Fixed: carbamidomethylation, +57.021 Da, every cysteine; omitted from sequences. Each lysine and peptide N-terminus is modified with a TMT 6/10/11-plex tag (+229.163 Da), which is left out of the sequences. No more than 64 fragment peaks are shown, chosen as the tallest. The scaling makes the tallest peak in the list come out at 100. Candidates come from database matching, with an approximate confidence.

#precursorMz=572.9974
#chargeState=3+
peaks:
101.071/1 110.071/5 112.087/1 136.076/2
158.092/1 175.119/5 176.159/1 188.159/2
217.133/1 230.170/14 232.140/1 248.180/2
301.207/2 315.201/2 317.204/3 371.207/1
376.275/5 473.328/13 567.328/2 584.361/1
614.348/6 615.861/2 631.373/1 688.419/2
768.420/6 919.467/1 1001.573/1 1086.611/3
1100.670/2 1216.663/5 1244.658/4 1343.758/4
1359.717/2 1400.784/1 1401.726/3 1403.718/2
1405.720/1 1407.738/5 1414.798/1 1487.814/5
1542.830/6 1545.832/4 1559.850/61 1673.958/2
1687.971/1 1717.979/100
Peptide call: SGTRPGPFSQPK
Conf.: 99%
PTMs: only the fixed ones | Monoisotopic mass: 1715.9724 Da | Matched intensity: 25% | Cleavages seen: 6 of 11 | Protein match: MICAL-like protein 1 (MICALL1, Q8N3F8) | Protein positions: 227-238 | Protein's organism: Homo sapiens
Assignments: 101.071 immonium Q; 112.087 immonium R-NH3; 230.170 tag ion; 317.204 b1; 376.275 y1; 473.328 y2; 567.328 parent-NH3(3+); 584.361 y3-NH3; 614.348 b4-NH3; 631.373 b4; 688.419 y4; 768.420 b6-NH3; 1086.611 y8; 1216.663 a10; 1244.658 b10; 1343.758 y10; 1400.784 y11

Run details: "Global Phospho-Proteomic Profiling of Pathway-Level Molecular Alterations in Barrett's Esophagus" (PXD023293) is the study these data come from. Biological source: Homo sapiens. Digestion: trypsin. The peptides were measured on Q Exactive HF-X. Fragment peaks have been charge-reduced to 1+ wherever their charge could be determined.